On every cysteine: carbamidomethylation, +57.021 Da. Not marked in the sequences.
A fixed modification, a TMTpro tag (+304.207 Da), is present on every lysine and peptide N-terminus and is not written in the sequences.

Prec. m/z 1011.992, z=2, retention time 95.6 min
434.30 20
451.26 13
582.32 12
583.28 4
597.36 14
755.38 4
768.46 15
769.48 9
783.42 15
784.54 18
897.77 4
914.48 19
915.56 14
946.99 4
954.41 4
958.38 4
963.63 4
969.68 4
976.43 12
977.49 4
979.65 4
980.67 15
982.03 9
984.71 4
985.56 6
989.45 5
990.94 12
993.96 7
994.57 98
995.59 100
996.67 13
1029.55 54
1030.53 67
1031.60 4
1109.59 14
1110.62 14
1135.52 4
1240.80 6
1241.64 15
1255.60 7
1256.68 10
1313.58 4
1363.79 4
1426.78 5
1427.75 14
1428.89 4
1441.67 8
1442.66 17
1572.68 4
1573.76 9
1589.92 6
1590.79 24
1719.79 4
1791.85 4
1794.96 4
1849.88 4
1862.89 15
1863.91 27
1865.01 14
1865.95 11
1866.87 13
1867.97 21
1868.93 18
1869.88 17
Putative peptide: EYWMDPEGEMK (confidence 99%)
Mods: only the fixed ones
Monoisotopic mass: 2021.9724 Da
Matched intensity: 37%
Cleavages seen: 8 of 10
Source protein: Activated RNA polymerase II transcriptional coactivator p15 (SUB1, P53999)
Residues: 87-97
Organism: Homo sapiens
Precursor neutral mass: 2021.969 Da
Annotation:
434.30,b1
451.26,y1
582.32,y2
583.28,y2 isotope
597.36,b2
755.38,a3
768.46,y4
769.48,y4 isotope
783.42,b3
914.48,b4
915.56,b4 isotope
994.57,y6
1029.55,b5
1109.59,y7
1255.60,b7
1426.78,y9
1441.67,b9
1572.68,b10
1589.92,y10

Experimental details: The sample analysed here came from Homo sapiens. Conditions of this sample: strain: HEK293T; material: cell lysate, soluble fraction after heating; treatment: thermal gradient 42-62 °C (PISA); fraction: 2. The protease used was trypsin. Instrument used: Orbitrap Eclipse. Fragmentation used: CID. MS2 resolution: low (0.5 m/z tolerance).